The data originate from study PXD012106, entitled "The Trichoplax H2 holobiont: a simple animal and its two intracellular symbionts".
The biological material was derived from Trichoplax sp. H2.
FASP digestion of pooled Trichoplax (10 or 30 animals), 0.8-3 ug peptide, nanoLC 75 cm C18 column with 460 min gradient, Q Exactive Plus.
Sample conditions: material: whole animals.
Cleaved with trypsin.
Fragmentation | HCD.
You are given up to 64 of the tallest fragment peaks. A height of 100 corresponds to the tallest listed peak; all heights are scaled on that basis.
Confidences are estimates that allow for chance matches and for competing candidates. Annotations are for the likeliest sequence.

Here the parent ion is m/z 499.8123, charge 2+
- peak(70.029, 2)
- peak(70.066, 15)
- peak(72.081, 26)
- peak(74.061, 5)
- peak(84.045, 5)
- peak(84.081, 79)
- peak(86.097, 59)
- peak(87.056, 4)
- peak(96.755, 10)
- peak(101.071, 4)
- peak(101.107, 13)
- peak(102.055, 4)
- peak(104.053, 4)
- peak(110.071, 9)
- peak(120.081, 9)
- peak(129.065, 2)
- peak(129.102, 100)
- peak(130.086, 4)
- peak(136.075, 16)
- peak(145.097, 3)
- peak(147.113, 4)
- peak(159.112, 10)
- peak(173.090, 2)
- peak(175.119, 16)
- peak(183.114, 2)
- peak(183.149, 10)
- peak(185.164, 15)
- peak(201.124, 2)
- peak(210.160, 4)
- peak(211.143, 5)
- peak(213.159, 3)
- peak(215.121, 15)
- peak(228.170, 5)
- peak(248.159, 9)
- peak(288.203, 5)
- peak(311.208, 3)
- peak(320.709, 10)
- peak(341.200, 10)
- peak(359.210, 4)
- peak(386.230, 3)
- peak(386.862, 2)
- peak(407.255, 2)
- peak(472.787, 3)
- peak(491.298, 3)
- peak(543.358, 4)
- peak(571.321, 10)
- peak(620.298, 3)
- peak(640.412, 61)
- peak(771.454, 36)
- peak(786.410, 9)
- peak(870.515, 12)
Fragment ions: y1 +R 175.119, y5 543.358, y6 +P 640.412, y6^2+ 320.709, y7 +M 771.454, y7^2+ 386.230, y8 +V 870.515, b2 +KV 228.170, b3 +M 359.210, b2-18 210.160, b2-17 211.143, b3-18 341.200, a1 101.107, parent-17^2+ 491.298, imm(P) 70.066, imm(V) 72.081, imm(K-17) 84.081, imm(M) 104.053
Rank 1: KVMPAVVVR (near certain, 99%)
Formula: C45H83N13O10S; Theoretical neutral mass: 997.6107 Da; Share of listed intensity explained: 47%; Backbone bonds with an ion: 5 of 8; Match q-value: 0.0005; Source protein: Large ribosomal subunit protein uL14 (TRIADDRAFT_21629, B3RPL6); Location: 71-79; Measured neutral mass: 997.610 Da; Order taken from the database: A5-V8